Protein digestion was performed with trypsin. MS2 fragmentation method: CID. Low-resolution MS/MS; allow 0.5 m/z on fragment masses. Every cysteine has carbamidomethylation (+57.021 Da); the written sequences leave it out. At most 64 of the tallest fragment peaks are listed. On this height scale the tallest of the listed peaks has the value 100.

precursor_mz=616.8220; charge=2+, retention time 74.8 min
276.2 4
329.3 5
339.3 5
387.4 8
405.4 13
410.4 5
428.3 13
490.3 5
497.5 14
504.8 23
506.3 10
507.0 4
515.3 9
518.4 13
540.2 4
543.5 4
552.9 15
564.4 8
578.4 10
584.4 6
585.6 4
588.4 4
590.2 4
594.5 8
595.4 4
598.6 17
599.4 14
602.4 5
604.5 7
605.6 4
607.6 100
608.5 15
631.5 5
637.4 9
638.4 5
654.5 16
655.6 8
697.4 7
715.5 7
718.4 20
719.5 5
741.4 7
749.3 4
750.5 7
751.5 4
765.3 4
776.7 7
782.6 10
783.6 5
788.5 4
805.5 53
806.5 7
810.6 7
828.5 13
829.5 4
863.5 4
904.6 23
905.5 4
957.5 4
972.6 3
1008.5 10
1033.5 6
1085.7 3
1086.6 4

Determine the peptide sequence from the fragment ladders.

For the precursor at m/z 616.8220 in charge state 2+, the neutral mass is 1231.629 Da.

Reading the y ions from the C-terminus, with water plus a proton (19.018) as the start:
y2 276.2: +257.2 = a mass that would fit A + W, or C(+57.02) + P, or E + K/Q, or R + T
y3 405.4: +129.2 = E
y4 518.4: +113.0 = L/I
y5 631.5: +113.1 = L/I
y6 718.4: +86.9 = S
y7 805.5: +87.1 = S
y8 904.6: +99.1 = V
y9 1033.5: +128.9 = E
Intact peptide (MH+) less the final y ion: 199.1 = a mass that would fit A + K/Q

The b ladder begins at 1.007 (a proton) and is read from the N-terminus:
b? 329.3: +328.3 = residues not identified by this step
b? 428.3: +99.0 = V
b? 515.3: +87.0 = S
b? 602.4: +87.1 = S
b? 715.5: +113.1 = L/I
b? 828.5: +113.0 = L/I
b? 957.5: +129.0 = E
b? 1086.6: +129.1 = E
Gap between the last b ion and the whole peptide (MH+, less water): 128.0 = K/Q

Sequence with mass gaps: [199.1]EVSSLLEE(K/Q). Any L could be I.

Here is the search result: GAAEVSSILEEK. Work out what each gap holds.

GAA accounts for the 199.1 gap (calc. 199.096).
Calculated mass 1231.630 Da; observed 1231.629 Da.

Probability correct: 99%
Annotated peaks: y2 at 276.2 | y3 at 405.4 | y4 at 518.4 | y5 at 631.5 | y6 at 718.4 | y7 at 805.5 | y8 at 904.6 | y9 at 1033.5 | y10^2 at 552.9 | y11^2 at 588.4 | b4 at 329.3 | b5 at 428.3 | b6 at 515.3 | b7 at 602.4 | b8 at 715.5 | b9 at 828.5 | b10 at 957.5 | b11 at 1086.6 | y7-NH3 at 788.5 | b5-H2O at 410.4 | b7-H2O at 584.4 | b8-H2O at 697.4 | b9-H2O at 810.6 | prec-H2O^2 at 607.6 | y6+i at 719.5 | y7+i at 806.5 | b9+i at 829.5 | y8+i at 905.5